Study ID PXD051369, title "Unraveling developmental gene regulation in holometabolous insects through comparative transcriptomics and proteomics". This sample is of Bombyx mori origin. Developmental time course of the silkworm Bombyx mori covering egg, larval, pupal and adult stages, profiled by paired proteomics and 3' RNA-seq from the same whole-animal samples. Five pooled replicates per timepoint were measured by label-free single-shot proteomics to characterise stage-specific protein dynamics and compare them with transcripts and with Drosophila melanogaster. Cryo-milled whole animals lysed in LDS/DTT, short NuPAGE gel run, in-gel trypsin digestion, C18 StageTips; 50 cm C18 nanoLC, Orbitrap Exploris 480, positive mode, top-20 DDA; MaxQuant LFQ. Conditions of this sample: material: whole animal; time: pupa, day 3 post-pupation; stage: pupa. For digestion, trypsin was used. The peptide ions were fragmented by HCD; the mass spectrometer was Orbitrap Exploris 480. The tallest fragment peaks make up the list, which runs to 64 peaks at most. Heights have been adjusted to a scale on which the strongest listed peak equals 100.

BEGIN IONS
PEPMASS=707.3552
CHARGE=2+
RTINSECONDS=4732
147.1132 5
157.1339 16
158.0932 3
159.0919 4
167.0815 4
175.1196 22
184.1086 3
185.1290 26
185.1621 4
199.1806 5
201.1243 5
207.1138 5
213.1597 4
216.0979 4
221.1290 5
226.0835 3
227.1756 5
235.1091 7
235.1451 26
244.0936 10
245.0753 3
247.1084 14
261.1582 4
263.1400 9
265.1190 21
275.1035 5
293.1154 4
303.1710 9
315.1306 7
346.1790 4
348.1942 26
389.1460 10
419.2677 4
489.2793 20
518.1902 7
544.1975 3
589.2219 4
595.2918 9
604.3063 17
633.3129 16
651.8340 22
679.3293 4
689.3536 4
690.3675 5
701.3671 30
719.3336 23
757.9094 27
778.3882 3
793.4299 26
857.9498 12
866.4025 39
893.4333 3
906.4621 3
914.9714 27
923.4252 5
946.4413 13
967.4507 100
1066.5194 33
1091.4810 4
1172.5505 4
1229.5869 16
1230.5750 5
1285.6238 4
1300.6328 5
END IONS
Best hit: LAYVTFDDTNVR (secure, 99%)
Mods: none
Elemental formula: C63H96N16O21
Calculated monoisotopic mass: 1412.6936 Da
Intensity explained: 51%
Bonds covered: 8 of 11
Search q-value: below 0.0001
Order not fixed by the main ion series: L1-A2, T9-V11
What each peak is: a2 at 157.13 | y1-NH3 at 158.09 | y1 at 175.12 | b2 at 185.13 | internal VT at 201.12 | internal AY-CO at 207.11 | internal TN at 216.10 | internal AY at 235.11 | internal YV-CO at 235.15 | internal YV at 263.14 | b3 at 348.19 | y4 at 489.28 | y5 at 604.31 | y6 at 719.33 | y7 at 866.40 | y8 at 967.45 | y9 at 1066.52 | y10 at 1229.59